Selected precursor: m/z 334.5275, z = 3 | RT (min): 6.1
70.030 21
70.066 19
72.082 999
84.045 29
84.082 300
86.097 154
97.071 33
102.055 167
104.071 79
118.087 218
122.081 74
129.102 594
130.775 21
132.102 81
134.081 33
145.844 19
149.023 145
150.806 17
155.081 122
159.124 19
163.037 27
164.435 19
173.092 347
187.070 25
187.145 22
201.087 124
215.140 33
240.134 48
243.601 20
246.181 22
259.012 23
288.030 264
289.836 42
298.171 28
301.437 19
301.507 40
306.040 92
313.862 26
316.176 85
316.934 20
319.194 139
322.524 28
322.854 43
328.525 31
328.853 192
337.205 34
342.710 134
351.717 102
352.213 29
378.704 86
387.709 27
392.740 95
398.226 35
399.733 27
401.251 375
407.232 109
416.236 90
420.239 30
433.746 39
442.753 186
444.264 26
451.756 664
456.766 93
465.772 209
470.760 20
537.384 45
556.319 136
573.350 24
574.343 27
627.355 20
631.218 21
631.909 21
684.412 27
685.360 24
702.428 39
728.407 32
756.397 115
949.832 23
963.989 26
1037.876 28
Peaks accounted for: {"y1": 118.087, "y2": 246.181, "y6^2+": 337.205, "y7^2+": 401.251, "y8^2+": 465.772, "b2": 201.087, "b5": 556.319, "b6": 627.355, "b7": 756.397, "b7^2+": 378.704, "b8^2+": 442.753, "y7-NH3^2+": 392.740, "y8-H2O^2+": 456.766, "b8-H2O^2+": 433.746, "a2": 173.092, "a7": 728.407, "p-H2O^3+": 328.525, "p-NH3^3+": 328.853, "imm(V)": 72.082, "imm(E-H2O)": 84.045, "imm(K-NH3)": 84.082, "imm(E)": 102.055}
Suggested sequence: AEKRAAEKV
Match probability: 90%
Other contenders: none in contention
PTMs: none; Chemical formula: C42H76N14O14; Monoisotopic mass: 1000.5665 Da; Error: -5.9 ppm; Share of listed intensity explained: 49%; Neutral mass: 1000.561 Da; Stretches of unproven order: R4-A5

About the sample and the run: Sample organism: Homo sapiens. Recorded for this sample: strain: HMy2.C1R transfected with HLA-B*40:02; material: B lymphoblastoid cells; extract: HLA class I-bound peptides (W6/32 immunoaffinity, acid elution). Which protease was used? None; the peptides were measured undigested. Note that the data were acquired on Q Exactive with HCD fragmentation.